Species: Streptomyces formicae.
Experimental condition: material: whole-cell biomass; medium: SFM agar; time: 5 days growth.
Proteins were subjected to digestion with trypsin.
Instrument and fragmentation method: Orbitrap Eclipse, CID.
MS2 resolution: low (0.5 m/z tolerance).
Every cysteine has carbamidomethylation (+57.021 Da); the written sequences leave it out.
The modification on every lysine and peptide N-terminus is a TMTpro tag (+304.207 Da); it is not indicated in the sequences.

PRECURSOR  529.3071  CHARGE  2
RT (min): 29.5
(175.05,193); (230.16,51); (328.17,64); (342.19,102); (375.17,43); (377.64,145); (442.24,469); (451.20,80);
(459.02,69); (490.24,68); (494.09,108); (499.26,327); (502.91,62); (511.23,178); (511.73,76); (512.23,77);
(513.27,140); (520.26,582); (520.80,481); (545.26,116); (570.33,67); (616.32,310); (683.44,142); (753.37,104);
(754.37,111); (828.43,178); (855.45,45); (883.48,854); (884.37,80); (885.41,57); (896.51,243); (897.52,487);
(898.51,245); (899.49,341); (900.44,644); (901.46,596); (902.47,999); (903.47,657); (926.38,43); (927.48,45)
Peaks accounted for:
175.05 → y1 +R
375.17 → y3 +AE
545.26 → y5 +GI
616.32 → y6 +A
442.24 → b1 +H
513.27 → b2 +A
570.33 → b3 +G
683.44 → b4 +I
342.19 → b4(2+)
754.37 → b5 +A
377.64 → b5(2+)
883.48 → b6 +E
855.45 → a6
520.26 → prec-H2O(2+)
884.37 → b6+i
First choice: HAGIAER, 0.99
Modifications: only the fixed ones
Formula: C39[13C]7H77N13[15N]2O13
Intensity explained: 35%
Backbone bonds with an ion: 6 of 6
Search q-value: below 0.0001
Protein: Molybdenum cofactor biosynthesis protein MoaD (KY5_3049c, A0A291Q997)